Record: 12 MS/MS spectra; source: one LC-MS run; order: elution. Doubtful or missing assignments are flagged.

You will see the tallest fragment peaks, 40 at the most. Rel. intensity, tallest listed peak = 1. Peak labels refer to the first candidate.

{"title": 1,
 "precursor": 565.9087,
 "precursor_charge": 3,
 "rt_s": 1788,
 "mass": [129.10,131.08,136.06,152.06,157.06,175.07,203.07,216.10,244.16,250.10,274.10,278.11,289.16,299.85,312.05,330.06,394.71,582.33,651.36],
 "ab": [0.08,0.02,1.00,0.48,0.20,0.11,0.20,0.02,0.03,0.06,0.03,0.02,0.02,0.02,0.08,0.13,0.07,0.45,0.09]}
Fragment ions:
289.16 → y2
582.33 → y5
203.07 → b2
274.10 → b3
651.36 → y6-H3PO4
394.71 → y7-H3PO4 2+
175.07 → a2
Candidates:
1. SDATNYASHS(ph)PPVNR: very likely
Intensity explained: 31%; Cleavages seen: 4 of 14

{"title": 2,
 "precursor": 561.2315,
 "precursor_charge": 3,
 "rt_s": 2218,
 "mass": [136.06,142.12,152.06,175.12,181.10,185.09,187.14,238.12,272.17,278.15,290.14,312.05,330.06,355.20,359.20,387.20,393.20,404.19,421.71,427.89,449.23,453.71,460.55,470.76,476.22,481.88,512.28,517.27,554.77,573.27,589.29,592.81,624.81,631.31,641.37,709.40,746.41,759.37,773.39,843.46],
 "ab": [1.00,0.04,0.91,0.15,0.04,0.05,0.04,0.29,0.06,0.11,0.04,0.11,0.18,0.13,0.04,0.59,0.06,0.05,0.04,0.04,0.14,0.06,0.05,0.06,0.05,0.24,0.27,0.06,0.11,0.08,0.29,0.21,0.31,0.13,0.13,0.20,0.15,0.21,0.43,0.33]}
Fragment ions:
175.12 → y1
272.17 → y2
359.20 → y3
773.39 → y7
387.20 → y7 2+
554.77 → y10 2+
481.88 → y13 3+
709.40 → y7-CH4SO
355.20 → y7-CH4SO 2+
589.29 → y11-H3PO4 2+
624.81 → y12-H3PO4 2+
238.12 → b3-H3PO4
Candidates:
1. S(ph)APAS(ph)PTHPGLM(ox)SPR: near certain
Intensity explained: 38%; Cleavages seen: 6 of 14
Apparently also in the isolation window: ITM(ox)QNLNDR, 2+, precursor 560.77. Ions: y2 290.14, y3 404.19, y4 517.27, y5 631.31, y6 759.37

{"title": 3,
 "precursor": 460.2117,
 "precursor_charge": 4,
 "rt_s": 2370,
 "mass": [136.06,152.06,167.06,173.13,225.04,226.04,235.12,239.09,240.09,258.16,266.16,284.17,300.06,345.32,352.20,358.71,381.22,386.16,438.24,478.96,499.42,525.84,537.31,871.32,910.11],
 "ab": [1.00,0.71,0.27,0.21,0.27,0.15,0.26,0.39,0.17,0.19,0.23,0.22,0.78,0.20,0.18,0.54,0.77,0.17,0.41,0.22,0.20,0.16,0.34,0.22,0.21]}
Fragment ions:
284.17 → y2
381.22 → y3
258.16 → b2
266.16 → y2-H2O
Candidates:
1. TRS(ph)PS(ph)PTLGESLAPHK: long shot
2. TRSPS(ph)PTLGES(ph)LAPHK: long shot
3. TRS(ph)PSPTLGES(ph)LAPHK: long shot
4. TRSPS(ph)PT(ph)LGESLAPHK: long shot
The fragments leave the site open.

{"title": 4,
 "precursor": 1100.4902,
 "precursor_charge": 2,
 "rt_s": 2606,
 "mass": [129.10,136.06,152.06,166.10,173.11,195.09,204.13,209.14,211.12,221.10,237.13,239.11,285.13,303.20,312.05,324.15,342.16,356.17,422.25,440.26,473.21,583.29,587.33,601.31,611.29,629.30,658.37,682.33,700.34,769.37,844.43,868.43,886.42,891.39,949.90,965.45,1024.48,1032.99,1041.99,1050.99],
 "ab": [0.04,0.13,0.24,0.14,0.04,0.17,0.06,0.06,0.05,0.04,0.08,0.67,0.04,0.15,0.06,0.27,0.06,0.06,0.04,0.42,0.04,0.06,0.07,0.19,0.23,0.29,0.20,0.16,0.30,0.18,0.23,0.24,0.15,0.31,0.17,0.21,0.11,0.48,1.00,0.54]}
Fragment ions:
204.13 → y2
303.20 → y3
440.26 → y4
587.33 → y5
658.37 → y6
844.43 → y8
239.11 → b2
473.21 → b4
629.30 → b6
700.34 → b7
129.10 → y1-H2O
422.25 → y4-H2O
221.10 → b2-H2O
611.29 → b6-H2O
682.33 → b7-H2O
769.37 → b8-H3PO4
868.43 → b9-H3PO4
211.12 → a2
601.31 → a6
209.14 → internal-HV-CO
237.13 → internal-HV
285.13 → internal-FH
356.17 → internal-AFH
Candidates:
1. HTFSGVAS(ph)VESSSGEAFHVGK: toss-up
2. HTFSGVASVES(ph)SSGEAFHVGK: long shot
3. HTFSGVASVESSS(ph)GEAFHVGK: long shot
4. HTFSGVASVESS(ph)SGEAFHVGK: long shot
The fragments leave the site open.

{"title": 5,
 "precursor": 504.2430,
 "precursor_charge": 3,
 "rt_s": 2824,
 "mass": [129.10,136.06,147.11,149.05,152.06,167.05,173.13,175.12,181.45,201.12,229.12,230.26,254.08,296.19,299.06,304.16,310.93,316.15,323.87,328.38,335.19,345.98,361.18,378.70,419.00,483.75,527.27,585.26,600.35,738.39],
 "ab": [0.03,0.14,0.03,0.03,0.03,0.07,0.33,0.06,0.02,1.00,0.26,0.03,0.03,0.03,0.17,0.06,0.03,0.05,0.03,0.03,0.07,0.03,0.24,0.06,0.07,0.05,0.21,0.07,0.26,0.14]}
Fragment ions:
175.12 → y1
304.16 → y2
600.35 → y5
585.26 → y10 2+
229.12 → b2
335.19 → y6-H3PO4 2+
378.70 → y7-H3PO4 2+
201.12 → a2
316.15 → internal-SLD
Candidates:
1. DLISLDSS(ph)PAKER: very likely
Intensity explained: 51%; Cleavages seen: 5 of 12

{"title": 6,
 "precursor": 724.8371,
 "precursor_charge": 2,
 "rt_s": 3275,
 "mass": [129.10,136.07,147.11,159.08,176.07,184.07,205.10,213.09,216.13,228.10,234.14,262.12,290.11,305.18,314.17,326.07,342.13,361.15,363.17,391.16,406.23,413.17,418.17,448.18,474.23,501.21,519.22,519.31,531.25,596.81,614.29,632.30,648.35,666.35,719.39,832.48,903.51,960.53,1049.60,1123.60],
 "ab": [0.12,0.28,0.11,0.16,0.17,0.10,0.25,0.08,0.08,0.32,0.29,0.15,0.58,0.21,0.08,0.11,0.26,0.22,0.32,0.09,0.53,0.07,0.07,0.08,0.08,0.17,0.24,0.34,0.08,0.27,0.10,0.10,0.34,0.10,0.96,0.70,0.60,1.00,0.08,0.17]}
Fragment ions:
147.11 → y1
234.14 → y2
305.18 → y3
406.23 → y4
519.31 → y5
648.35 → y6
719.39 → y7
832.48 → y8
903.51 → y9
960.53 → y10
1123.60 → y11
159.08 → b2
326.07 → b3
129.10 → y1-H2O
216.13 → y2-H2O
596.81 → y12-H3PO4 2+
228.10 → b3-H3PO4
391.16 → b4-H3PO4
448.18 → b5-H3PO4
519.22 → b6-H3PO4
632.30 → b7-H3PO4
314.17 → internal-LAE
136.07 → imm. Y
Candidates:
1. TGS(ph)YGALAEITASK: near certain
Intensity explained: 71%; Cleavages seen: 12 of 13

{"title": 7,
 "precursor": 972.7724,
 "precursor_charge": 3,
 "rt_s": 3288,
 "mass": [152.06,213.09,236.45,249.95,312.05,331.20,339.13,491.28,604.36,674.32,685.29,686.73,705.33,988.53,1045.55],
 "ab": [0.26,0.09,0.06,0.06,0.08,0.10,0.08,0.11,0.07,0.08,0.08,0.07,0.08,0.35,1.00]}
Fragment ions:
491.28 → y5
604.36 → y6
988.53 → y10
1045.55 → y11
213.09 → internal-DP
Candidates:
1. AHC(cam)GDPVSLAAAGDGS(ph)PDIGPTGELSGSLK: toss-up
2. AHC(cam)GDPVS(ph)LAAAGDGSPDIGPTGELSGSLK: long shot
The fragments leave the site open.

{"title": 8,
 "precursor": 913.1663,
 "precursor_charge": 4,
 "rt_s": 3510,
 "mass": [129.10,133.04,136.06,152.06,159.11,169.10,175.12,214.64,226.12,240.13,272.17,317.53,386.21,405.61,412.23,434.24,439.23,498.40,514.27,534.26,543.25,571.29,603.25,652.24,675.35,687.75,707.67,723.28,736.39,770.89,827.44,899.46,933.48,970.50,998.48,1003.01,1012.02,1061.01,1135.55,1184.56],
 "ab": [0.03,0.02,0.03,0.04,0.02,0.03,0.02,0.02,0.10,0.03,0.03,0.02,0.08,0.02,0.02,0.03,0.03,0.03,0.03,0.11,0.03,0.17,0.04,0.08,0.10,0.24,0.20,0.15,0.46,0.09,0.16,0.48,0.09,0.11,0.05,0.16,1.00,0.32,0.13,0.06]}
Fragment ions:
175.12 → y1
272.17 → y2
214.64 → y3 2+
736.39 → y13 2+
1061.01 → y19 2+
707.67 → y19 3+
1184.56 → y21 2+
412.23 → b3
770.89 → y14-H3PO4 2+
827.44 → y15-H3PO4 2+
899.46 → y17-H3PO4 2+
1012.02 → y19-H3PO4 2+
1135.55 → y21-H3PO4 2+
998.48 → b9-H3PO4
169.10 → internal-PA
226.12 → internal-PQ
133.04 → imm. C(cam)
Candidates:
1. KPWTS(ph)LSSESVSC(cam)PQGSLS(ph)PATSLMQVSERPR: long shot
2. KPWT(ph)SLSSESVSC(cam)PQGSLS(ph)PATSLMQVSERPR: long shot
3. KPWTSLS(ph)SESVSC(cam)PQGSLS(ph)PATSLMQVSERPR: long shot
4. KPWTSLSS(ph)ESVSC(cam)PQGSLS(ph)PATSLMQVSERPR: long shot
The fragments leave the site open.

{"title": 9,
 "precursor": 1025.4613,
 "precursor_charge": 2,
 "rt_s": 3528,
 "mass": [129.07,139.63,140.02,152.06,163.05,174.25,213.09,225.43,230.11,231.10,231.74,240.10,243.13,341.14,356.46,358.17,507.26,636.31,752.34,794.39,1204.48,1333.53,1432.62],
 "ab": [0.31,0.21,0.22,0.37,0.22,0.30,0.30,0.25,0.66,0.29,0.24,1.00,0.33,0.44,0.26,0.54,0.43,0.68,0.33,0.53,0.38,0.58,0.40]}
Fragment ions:
507.26 → b5
636.31 → b6
1204.48 → b10
1333.53 → b11
1432.62 → b12
230.11 → y2-H2O
231.10 → y2-NH3
358.17 → y3-H2O
213.09 → internal-PD
Candidates:
1. ANLHAEPDY(ph)LEVLEQQT: very likely
Intensity explained: 46%; Cleavages seen: 5 of 16

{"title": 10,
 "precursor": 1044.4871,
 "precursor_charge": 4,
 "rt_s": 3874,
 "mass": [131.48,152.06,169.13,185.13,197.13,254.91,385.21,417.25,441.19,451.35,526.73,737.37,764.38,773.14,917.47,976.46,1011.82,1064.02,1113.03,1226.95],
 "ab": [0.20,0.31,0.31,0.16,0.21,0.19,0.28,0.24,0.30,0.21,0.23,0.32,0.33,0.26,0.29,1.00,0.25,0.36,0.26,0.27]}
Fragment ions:
417.25 → y3
764.38 → y6
976.46 → y8
185.13 → b2
385.21 → b4
737.37 → b8
1064.02 → y20-H3PO4 2+
917.47 → b10-H2O
441.19 → internal-PVED
Candidates:
1. LAEAPSPAPTPS(ph)PTPVEDLGPQTSTSPGRLS(ph)PDFAEELR: long shot
2. LAEAPSPAPTPS(ph)PTPVEDLGPQTSTS(ph)PGRLSPDFAEELR: long shot
3. LAEAPSPAPTPSPT(ph)PVEDLGPQTSTSPGRLS(ph)PDFAEELR: long shot
4. LAEAPSPAPTPSPT(ph)PVEDLGPQTSTS(ph)PGRLSPDFAEELR: long shot
The fragments leave the site open.

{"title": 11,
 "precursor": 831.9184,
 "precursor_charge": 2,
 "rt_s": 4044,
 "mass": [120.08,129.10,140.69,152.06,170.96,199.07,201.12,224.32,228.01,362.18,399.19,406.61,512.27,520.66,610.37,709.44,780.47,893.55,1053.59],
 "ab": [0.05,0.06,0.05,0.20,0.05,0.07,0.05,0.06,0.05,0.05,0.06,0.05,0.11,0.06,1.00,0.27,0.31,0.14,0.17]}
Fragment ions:
610.37 → y6
709.44 → y7
780.47 → y8
893.55 → y9
1053.59 → y10
201.12 → b2
399.19 → b4-H3PO4
512.27 → b5-H3PO4
Candidates:
1. SLS(ph)ELC(cam)LAVPAPGIR: very likely
2. S(ph)LSELC(cam)LAVPAPGIR: long shot
The fragments leave the site open.
Intensity explained: 74%; Cleavages seen: 6 of 14

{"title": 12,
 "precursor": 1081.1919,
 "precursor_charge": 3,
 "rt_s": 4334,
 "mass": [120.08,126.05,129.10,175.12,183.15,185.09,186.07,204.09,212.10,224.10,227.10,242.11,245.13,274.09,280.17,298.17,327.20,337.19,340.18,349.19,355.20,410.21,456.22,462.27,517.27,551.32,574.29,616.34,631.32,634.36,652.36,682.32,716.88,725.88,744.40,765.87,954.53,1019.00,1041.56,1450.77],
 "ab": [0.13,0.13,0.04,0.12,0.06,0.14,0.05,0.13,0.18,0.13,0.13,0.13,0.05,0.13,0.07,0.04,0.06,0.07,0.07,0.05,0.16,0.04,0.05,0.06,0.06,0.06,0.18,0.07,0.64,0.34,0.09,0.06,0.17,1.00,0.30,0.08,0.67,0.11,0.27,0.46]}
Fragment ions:
175.12 → y1
517.27 → y5
574.29 → y6
631.32 → y7
744.40 → y8
954.53 → y10
1041.56 → y11
1450.77 → y15
725.88 → y15 2+
1019.00 → y20 2+
716.88 → y15-H2O 2+
242.11 → b3-H3PO4
355.20 → b4-H3PO4
652.36 → b7-H3PO4
185.09 → internal-PS
212.10 → internal-PN
227.10 → internal-PE
245.13 → internal-PF
280.17 → internal-LPS-H2O
298.17 → internal-LPS
340.18 → internal-PEL
410.21 → internal-PPSQ
456.22 → internal-PNPF
682.32 → internal-PNPFPE
120.08 → imm. F
Candidates:
1. ATS(ph)LPSIPNPFPELC(cam)SPPSQSPILGGPSSAR: toss-up
2. ATSLPS(ph)IPNPFPELC(cam)SPPSQSPILGGPSSAR: long shot
3. AT(ph)SLPSIPNPFPELC(cam)SPPSQSPILGGPSSAR: long shot
The fragments leave the site open.

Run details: The origin of the sample is Homo sapiens. Protein cleavage by trypsin. Instrument used: Q Exactive Plus.